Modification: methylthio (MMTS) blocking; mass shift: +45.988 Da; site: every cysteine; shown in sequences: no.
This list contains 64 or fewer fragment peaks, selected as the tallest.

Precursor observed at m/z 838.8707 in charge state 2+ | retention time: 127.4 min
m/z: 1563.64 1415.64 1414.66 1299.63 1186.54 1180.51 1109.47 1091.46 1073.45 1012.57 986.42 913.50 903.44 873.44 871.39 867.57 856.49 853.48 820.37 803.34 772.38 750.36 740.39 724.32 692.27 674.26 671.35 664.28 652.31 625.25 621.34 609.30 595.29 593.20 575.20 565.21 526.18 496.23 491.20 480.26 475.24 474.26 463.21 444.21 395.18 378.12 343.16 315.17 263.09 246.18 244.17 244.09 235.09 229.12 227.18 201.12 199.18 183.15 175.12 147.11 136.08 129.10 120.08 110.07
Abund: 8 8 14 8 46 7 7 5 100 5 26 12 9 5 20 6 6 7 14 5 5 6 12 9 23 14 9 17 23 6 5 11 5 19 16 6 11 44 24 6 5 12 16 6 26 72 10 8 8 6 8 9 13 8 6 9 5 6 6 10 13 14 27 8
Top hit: ICDLLSDFDEFSAR, probability 0.99
Formula: C72H109N17O25S2
Matched intensity: 49%
Bond coverage: 11 of 13
Protein's organism: Rattus norvegicus
Measured neutral mass: 1675.727 Da
Explained peaks:
* 120.08 = immonium F
* 175.12 = y1
* 199.18 = internal LL-CO
* 201.12 = internal LS
* 227.18 = internal LL
* 229.12 = internal DL
* 235.09 = a2
* 263.09 = b2
* 378.12 = b3
* 463.21 = a4
* 480.26 = y4
* 491.20 = b4
* 609.30 = y5
* 724.32 = y6
* 871.39 = y7
* 986.42 = y8
* 1073.45 = y9
* 1186.54 = y10
* 1299.63 = y11
* 1414.66 = y12
* 1563.64 = y13

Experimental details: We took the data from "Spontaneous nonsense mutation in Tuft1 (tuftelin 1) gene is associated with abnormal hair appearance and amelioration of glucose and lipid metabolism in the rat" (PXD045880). The sample is from Rattus norvegicus. Conditions of this sample: strain: BXH6 recombinant inbred; material: liver; genotype: Tuft1 nonsense mutant. Peptides were produced with trypsin as the protease. Fragmentation: HCD; instrument: Orbitrap Exploris 480.